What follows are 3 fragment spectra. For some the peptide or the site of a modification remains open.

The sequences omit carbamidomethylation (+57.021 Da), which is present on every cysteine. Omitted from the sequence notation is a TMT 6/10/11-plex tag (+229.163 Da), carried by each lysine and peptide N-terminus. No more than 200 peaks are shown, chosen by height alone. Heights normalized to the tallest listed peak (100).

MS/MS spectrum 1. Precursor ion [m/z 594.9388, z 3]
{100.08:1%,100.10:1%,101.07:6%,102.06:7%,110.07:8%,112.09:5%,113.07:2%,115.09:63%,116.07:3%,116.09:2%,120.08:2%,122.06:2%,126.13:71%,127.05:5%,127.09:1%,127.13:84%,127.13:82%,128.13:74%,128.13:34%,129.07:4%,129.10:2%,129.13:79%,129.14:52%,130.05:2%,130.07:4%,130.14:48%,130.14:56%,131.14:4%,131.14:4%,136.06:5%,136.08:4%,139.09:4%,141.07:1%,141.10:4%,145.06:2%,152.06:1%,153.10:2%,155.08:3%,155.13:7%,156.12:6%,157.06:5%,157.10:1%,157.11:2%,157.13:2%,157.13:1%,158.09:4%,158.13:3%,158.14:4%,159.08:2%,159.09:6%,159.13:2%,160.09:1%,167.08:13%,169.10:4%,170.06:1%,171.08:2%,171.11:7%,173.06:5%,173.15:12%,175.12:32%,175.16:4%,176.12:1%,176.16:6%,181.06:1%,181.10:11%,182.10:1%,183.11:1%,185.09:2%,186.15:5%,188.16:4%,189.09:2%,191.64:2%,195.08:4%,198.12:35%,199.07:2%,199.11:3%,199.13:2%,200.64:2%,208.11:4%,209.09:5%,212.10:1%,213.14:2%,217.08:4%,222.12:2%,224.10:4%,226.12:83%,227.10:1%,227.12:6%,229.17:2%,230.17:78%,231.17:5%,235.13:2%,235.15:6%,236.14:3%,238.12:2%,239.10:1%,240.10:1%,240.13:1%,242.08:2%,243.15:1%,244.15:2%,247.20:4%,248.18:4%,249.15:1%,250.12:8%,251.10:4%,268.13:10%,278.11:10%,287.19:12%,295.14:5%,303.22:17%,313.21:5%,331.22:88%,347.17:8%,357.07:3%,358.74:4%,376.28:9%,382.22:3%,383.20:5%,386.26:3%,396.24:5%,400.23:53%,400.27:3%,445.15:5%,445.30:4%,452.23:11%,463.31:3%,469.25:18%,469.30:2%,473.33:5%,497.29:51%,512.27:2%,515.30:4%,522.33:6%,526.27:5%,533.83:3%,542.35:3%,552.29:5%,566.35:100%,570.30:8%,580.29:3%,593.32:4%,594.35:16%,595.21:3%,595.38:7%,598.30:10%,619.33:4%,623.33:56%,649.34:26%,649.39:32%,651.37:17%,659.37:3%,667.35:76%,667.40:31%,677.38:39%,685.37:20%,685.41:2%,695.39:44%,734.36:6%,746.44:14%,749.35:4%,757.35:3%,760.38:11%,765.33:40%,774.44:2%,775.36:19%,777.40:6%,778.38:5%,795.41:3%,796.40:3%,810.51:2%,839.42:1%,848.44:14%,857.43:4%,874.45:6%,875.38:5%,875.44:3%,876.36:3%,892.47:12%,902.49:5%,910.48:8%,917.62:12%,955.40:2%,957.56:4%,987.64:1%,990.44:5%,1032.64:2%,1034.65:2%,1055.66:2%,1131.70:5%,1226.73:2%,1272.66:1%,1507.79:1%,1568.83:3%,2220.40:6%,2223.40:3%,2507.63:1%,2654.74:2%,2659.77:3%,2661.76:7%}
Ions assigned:
mz,ion
175.12,y1 +R
400.23,y3 +PQ
765.33,y6 +PTS(+79.97)
990.44,y8 +PQ
331.22,b1 +T
515.30,b3 +PS
157.11,y1-H2O
158.09,y1-NH3
382.22,y3-H2O
383.20,y3-NH3
469.25,y4-H3PO4
235.13,y4-H3PO4(2+)
570.30,y5-H3PO4
667.35,y6-H3PO4
795.41,y7-H3PO4
875.38,y7-H2O
876.36,y7-NH3
892.47,y8-H3PO4
497.29,b3-H2O
695.39,b5-H3PO4
775.36,b5-H2O
303.22,a1
400.27,a2
101.07,Q immonium
112.09,R-NH3 immonium
230.17,intact tag
126.13,reporter
127.13,reporter
127.13,reporter
128.13,reporter
128.13,reporter
129.13,reporter
129.14,reporter
130.14,reporter
130.14,reporter
131.14,reporter
131.14,reporter
176.12,y1 13C
231.17,intact tag 13C
Leading candidate: TPSPT(+79.97)PQPTS(+79.97)PQR
Confidence in the match: 0.60
Lower-ranked matches: TPS(+79.97)PTPQPTS(+79.97)PQR, probability 0.35
These differ only in where the modification sits.
Source protein: Microtubule-associated serine/threonine-protein kinase 4 (MAST4, O15021)
Position in protein: 1382-1394
Observed mass: 1781.795 Da

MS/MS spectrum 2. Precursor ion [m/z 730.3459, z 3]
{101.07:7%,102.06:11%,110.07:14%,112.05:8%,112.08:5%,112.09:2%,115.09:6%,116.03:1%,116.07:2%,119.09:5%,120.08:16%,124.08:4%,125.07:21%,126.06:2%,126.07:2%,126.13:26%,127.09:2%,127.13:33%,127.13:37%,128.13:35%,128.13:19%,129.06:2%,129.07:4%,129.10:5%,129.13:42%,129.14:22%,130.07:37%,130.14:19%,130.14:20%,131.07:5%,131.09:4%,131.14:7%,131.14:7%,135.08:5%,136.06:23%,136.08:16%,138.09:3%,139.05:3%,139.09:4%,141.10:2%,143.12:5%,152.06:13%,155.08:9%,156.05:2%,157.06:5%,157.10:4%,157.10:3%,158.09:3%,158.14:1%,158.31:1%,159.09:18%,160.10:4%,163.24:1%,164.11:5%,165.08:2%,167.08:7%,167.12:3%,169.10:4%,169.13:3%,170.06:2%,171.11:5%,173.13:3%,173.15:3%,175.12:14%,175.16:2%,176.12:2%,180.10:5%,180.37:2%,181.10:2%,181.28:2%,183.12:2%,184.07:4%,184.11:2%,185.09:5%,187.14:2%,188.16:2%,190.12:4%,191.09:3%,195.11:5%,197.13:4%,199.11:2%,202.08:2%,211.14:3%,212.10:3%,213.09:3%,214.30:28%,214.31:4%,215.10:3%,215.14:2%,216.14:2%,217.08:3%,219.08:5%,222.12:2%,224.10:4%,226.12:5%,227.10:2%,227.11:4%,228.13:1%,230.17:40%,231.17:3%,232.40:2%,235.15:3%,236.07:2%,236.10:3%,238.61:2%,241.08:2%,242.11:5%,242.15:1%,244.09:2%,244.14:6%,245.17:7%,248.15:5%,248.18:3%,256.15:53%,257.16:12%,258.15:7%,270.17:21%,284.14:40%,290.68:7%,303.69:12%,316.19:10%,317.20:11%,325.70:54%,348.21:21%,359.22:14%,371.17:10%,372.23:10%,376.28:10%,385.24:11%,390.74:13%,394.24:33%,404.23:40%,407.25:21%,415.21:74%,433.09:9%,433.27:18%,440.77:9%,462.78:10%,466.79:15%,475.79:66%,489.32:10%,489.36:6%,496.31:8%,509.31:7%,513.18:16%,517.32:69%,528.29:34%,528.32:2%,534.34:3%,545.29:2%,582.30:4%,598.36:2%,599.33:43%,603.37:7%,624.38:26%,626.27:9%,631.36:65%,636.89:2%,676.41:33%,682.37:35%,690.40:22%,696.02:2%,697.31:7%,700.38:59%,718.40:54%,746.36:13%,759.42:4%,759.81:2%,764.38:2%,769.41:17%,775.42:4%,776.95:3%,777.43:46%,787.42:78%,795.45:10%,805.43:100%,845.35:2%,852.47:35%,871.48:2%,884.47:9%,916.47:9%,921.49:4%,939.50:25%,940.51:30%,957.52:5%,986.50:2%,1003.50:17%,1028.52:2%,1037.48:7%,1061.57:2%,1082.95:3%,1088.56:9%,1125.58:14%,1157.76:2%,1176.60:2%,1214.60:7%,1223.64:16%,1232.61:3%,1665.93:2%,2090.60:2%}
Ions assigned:
mz,ion
175.12,y1 +R
513.18,y4 +GNS(+79.97)
626.27,y5 +L
697.31,y6 +A
317.20,b1 +S
404.23,b2 +S
517.32,b3 +L
631.36,b4 +N
718.40,b5 +S
805.43,b6 +S
1088.56,b8 +PW
1232.61,b10 +SG
158.09,y1-NH3
244.14,y2-H3PO4
415.21,y4-H3PO4
528.29,y5-H3PO4
599.33,y6-H3PO4
746.36,y7-H3PO4
916.47,y9-H3PO4
1003.50,y10-H3PO4
1037.48,y10-CH4SO
700.38,b5-H2O
787.42,b6-H2O
884.47,b7-H2O
1214.60,b10-H2O
489.32,a3
603.37,a4
690.40,a5
777.43,a6
143.12,internal GL-CO
157.10,internal SP-CO
167.08,internal SP-H2O
171.11,internal GL
184.07,internal NS-H2O
185.09,internal SP
191.09,internal M(+15.99)A-CO
202.08,internal NS
219.08,internal M(+15.99)A
228.13,internal LN
256.15,internal PW-CO
258.15,internal SGL
284.14,internal PW
371.17,internal SPW
112.09,R-NH3 immonium
159.09,W immonium
230.17,intact tag
126.13,reporter
127.13,reporter
127.13,reporter
128.13,reporter
128.13,reporter
129.13,reporter
129.14,reporter
130.14,reporter
130.14,reporter
131.14,reporter
131.14,reporter
160.10,W immonium 13C
176.12,y1 13C
231.17,intact tag 13C
Leading candidate: SSLNSSPWSGLM(+15.99)ALGNS(+79.97)R
Confidence in the match: 0.99
Mods: oxidation on M12 and phosphorylation on S17
Monoisotopic mass: 2188.0187 Da
Matched intensity: 54%
Bond coverage: 12 of 17
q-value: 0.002
Source protein: Dolichyl-diphosphooligosaccharide--protein glycosyltransferase subunit STT3B (STT3B, Q8TCJ2)
Position in protein: 13-30
Observed mass: 2188.016 Da

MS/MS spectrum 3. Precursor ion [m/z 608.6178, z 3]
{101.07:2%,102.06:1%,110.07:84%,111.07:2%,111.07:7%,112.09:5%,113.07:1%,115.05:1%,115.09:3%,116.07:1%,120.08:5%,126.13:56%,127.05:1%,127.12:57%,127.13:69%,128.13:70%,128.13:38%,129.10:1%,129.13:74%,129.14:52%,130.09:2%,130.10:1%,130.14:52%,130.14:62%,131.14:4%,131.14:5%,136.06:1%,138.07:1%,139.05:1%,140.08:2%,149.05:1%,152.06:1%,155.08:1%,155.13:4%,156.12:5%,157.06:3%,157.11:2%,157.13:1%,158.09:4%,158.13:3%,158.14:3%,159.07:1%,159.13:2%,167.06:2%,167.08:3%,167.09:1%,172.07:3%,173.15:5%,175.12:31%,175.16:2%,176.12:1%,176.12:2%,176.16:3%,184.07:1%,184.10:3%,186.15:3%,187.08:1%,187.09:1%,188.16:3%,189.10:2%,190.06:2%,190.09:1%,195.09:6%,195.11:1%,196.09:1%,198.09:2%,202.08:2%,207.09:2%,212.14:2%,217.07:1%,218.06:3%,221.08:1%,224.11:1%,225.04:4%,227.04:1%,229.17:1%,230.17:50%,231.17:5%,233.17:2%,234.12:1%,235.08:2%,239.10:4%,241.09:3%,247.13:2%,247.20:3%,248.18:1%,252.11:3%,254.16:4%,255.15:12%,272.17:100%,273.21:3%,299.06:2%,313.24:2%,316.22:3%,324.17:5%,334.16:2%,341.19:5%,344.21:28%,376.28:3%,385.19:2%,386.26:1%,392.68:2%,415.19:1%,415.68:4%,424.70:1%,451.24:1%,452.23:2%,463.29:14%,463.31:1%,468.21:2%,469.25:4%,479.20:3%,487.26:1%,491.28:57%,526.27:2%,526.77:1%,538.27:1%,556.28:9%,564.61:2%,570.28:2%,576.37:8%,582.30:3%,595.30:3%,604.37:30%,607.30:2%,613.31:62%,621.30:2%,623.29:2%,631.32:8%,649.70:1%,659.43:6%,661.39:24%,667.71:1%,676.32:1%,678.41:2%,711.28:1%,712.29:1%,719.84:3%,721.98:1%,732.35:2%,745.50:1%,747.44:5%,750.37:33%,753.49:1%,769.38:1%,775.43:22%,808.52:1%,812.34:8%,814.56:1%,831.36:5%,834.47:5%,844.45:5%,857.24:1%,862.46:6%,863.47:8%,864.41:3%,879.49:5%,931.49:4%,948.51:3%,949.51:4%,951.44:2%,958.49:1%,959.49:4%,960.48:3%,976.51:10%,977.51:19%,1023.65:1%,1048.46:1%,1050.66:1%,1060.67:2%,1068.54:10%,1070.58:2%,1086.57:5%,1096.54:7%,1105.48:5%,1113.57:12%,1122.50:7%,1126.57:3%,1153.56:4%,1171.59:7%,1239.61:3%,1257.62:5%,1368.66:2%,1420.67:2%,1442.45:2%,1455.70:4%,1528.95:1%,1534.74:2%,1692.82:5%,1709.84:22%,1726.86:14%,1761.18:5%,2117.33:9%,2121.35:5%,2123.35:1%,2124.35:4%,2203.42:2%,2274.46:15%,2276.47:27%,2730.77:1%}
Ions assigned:
mz,ion
175.12,y1 +R
272.17,y2 +P
711.28,y6
344.21,b1 +N
491.28,b2 +F
604.37,b3 +I
661.39,b4 +G
775.43,b5 +N
862.46,b6 +S
976.51,b7 +N
1113.57,b8 +H
1257.62,b10 +GS
157.11,y1-H2O
158.09,y1-NH3
254.16,y2-H2O
255.15,y2-NH3
341.19,y3-H3PO4
469.25,y4-H3PO4
556.28,y5-H3PO4
613.31,y6-H3PO4
750.37,y7-H3PO4
864.41,y8-H3PO4
951.44,y9-H3PO4
1122.50,y11-H3PO4
844.45,b6-H2O
958.49,b7-H2O
1096.54,b8-NH3
1153.56,b9-NH3
1239.61,b10-H2O
1368.66,b11-NH3
316.22,a1
463.29,a2
576.37,a3
747.44,a5
834.47,a6
948.51,a7
167.09,internal HG-CO
172.07,internal GN
184.07,internal NS-H2O
195.09,internal HG
202.08,internal NS
224.11,internal NH-CO
252.11,internal NH
101.07,Q immonium
110.07,H immonium
112.09,R-NH3 immonium
120.08,F immonium
230.17,intact tag
126.13,reporter
127.12,reporter
127.13,reporter
128.13,reporter
128.13,reporter
129.13,reporter
129.14,reporter
130.14,reporter
130.14,reporter
131.14,reporter
131.14,reporter
111.07,H immonium 13C
176.12,y1 13C
196.09,internal HG 13C
231.17,intact tag 13C
Leading candidate: NFIGNSNHGSQS(+79.97)PR
Confidence in the match: 0.99
Mods: phosphorylation on S12
Monoisotopic mass: 1822.8315 Da
Matched intensity: 75%
Bond coverage: 11 of 13
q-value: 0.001
Source protein: Histone-lysine N-methyltransferase MECOM (MECOM, Q03112)
Position in protein: 1028-1041
Observed mass: 1822.832 Da

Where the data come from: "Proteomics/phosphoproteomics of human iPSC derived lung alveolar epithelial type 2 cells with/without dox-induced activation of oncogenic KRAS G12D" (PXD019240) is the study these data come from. The sample was taken from Homo sapiens. The sample was digested using trypsin. Instrument: Q Exactive HF-X. Fragment peaks have been charge-reduced to 1+ wherever their charge could be determined.